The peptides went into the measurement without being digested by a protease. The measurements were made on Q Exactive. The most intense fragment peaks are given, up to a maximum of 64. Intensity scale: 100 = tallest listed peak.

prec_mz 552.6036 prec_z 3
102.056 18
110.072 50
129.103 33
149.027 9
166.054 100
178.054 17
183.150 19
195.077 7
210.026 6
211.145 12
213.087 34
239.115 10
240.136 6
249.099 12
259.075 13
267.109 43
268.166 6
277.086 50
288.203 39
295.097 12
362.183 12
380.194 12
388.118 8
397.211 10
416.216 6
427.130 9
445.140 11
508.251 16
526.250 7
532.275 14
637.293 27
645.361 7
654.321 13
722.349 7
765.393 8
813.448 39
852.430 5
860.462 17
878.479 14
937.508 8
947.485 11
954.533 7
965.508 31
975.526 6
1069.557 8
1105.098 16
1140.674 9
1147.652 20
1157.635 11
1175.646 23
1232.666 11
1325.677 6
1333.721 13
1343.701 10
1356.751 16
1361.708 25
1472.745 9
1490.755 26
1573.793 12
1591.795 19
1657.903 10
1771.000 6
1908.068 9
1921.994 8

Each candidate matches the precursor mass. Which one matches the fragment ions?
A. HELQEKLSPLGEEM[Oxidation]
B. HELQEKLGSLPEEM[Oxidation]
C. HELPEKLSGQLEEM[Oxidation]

A

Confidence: 99%
Fragment ions: {"y1": 166.054, "y2": 295.097, "b2": 267.109, "b3": 380.194, "b4": 508.251, "b5": 637.293, "b6": 765.393, "b7": 878.479, "b8": 965.508, "b10": 1175.646, "b11": 1232.666, "b12": 1361.708, "b13": 1490.755, "y2-H2O": 277.086, "b2-H2O": 249.099, "b3-H2O": 362.183, "b7-H2O": 860.462, "b10-H2O": 1157.635, "b12-H2O": 1343.701, "b13-H2O": 1472.745, "a2": 239.115, "a8": 937.508, "a10": 1147.652, "a12": 1333.721, "internal-PL-CO": 183.150, "internal-PL": 211.145, "internal-PLG": 268.166, "internal-PLGE": 397.211, "internal-PLGEE": 526.250, "Imm-E": 102.056, "Imm-H": 110.072}